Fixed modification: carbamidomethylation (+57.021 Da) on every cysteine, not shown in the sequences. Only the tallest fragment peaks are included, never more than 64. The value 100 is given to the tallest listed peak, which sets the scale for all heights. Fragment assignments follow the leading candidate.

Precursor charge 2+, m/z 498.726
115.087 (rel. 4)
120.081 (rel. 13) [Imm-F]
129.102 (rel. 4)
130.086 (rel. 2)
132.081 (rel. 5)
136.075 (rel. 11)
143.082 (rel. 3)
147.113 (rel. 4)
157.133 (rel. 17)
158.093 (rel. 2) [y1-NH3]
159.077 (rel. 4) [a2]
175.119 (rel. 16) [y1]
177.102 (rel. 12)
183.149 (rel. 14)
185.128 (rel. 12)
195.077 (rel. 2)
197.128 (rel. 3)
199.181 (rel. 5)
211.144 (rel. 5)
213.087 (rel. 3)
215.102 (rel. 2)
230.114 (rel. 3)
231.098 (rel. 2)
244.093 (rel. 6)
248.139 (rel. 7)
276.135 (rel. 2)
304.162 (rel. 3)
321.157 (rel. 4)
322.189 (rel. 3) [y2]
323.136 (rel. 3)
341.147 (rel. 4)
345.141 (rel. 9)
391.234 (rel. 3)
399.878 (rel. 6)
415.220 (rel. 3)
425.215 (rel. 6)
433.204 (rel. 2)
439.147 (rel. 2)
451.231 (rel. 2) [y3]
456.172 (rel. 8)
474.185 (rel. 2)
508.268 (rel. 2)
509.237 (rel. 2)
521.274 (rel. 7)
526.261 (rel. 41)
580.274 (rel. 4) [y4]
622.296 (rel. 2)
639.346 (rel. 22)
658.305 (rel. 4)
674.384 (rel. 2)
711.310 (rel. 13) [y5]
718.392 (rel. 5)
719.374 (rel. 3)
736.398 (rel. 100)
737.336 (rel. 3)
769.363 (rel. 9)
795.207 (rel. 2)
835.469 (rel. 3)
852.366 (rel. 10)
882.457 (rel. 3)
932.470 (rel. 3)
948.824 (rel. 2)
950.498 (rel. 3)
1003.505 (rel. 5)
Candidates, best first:
1. DAVMEEFR 0.90
Mods: none; Elemental formula: C42H65N11O15S; Calculated mass: 995.4382 Da; Share of listed intensity explained: 12%; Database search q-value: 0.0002; From protein: RNA helicase (G4LXB6); Position in protein: 298-305; Neutral mass: 995.437 Da
Further peaks fit a co-eluting peptide: AIETQDVPITSYR (3+), giving b2 at 185.128, b4 at 415.220, y3 at 425.215, y4 at 526.261, y5 at 639.346, b6 at 658.305, y6 at 736.398, y7 at 835.469, y8 at 950.498

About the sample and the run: Sample from Schistosoma mansoni. Proteolytic enzyme: trypsin. Acquisition was done on Q Exactive HF.